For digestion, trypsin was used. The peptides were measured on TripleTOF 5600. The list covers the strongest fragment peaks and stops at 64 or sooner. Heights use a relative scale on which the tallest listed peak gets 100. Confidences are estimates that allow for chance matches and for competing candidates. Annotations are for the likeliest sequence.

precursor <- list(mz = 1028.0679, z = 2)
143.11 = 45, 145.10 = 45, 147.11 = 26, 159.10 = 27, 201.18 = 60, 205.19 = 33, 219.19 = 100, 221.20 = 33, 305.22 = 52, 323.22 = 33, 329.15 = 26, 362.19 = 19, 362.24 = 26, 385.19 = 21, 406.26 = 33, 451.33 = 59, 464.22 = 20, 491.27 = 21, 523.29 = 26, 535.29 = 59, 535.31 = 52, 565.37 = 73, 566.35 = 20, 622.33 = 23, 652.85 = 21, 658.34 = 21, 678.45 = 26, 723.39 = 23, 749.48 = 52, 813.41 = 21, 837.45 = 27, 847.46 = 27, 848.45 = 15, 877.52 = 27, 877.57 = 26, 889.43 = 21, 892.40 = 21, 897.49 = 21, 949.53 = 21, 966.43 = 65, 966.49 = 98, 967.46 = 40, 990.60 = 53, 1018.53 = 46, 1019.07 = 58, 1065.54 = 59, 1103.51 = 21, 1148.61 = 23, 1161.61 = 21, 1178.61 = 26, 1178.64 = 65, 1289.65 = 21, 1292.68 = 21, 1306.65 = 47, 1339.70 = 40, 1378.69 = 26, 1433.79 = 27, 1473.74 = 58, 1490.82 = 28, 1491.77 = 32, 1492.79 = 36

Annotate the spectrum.
y(1) +K(itraq8) = 451.33, y(2) +N = 565.37, y(3) +I = 678.45, y(4) +A = 749.48, y(5) +Q = 877.52, y(6) +L = 990.60, y(10) = 1433.79, b(1) +(itraq8)-T = 406.26, b(2) +E = 535.31, b(3) +S = 622.33, b(4) +T = 723.39, b(5) +N = 837.45, b(6) +E = 966.49, b(7) +V = 1065.54, b(8) +L = 1178.61, b(9) +Q = 1306.65, b(11) +AI = 1490.82, b(8)-NH3 = 1161.61, b(9)-NH3 = 1289.65, b(11)-NH3 = 1473.74, prec-H2O^2+ = 1019.07, tag ion = 305.22

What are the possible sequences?
1) (itraq8)-TESTNEVLQAINK(itraq8) [firm]

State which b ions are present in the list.
b1, b2, b3, b4, b5, b6, b7, b8, b9 and b11.

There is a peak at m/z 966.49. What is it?
m/z 966.49 represents b(6), namely the first 6 residues (TESTNE), charge 1+.